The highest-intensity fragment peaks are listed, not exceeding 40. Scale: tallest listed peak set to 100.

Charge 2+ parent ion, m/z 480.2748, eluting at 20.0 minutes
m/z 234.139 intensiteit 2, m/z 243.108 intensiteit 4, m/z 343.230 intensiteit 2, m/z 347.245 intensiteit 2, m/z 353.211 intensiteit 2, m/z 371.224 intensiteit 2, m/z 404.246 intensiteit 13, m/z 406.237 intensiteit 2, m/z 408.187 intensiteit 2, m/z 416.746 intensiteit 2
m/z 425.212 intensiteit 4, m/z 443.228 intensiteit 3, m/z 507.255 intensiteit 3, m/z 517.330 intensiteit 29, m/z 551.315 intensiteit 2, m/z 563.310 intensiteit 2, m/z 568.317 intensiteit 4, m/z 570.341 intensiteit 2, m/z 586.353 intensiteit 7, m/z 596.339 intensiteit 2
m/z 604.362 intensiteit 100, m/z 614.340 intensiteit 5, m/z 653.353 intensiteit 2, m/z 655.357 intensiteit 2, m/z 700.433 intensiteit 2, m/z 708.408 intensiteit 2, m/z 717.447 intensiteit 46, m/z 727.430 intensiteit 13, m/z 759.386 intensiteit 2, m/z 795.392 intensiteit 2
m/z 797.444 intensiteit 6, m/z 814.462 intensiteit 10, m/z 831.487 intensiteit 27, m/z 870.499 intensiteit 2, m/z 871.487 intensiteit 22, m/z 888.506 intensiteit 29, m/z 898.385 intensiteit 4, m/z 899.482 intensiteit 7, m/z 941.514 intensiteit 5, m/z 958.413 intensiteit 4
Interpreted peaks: y2 +SK 234.14 | y4 +GL 404.25 | y5 +L 517.33 | y6 +S 604.36 | y7 +L 717.45 | y8 +N 831.49 | y9 +G 888.51 | b3 +AGN 243.11 | b5 +LS 443.23 | y6-H2O 586.35 | y8-NH3 814.46 | y9-H2O 870.50 | y9-NH3 871.49 | b5-H2O 425.21 | b8-H2O 708.41 | internal-LSLG 371.22
Proposed peptides:
- AGNLSLGLSK (0.99)
Monoisotopic mass: 958.5447 Da
Precursor mass error: -10.1 ppm
Explained intensity: 79%
Bonds covered: 7 of 9
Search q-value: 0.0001
Source protein: peptidylprolyl isomerase (PDIGIT_LOCUS15619, A0A9W4XZF4)
Position in protein: 256-265
Species: Periconia digitata
Precursor neutral mass: 958.535 Da
Residues the ladder does not order: G7-L8, S9-K10

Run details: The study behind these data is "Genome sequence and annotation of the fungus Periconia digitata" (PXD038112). The biological material was derived from Periconia digitata. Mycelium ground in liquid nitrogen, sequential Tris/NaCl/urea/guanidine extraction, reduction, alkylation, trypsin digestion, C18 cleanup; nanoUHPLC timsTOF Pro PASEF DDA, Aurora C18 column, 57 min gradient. The sample: strain: Y3 (CNCM I-4278); material: mycelium. Protease for the digest: trypsin. Spectra were acquired on timsTOF Pro.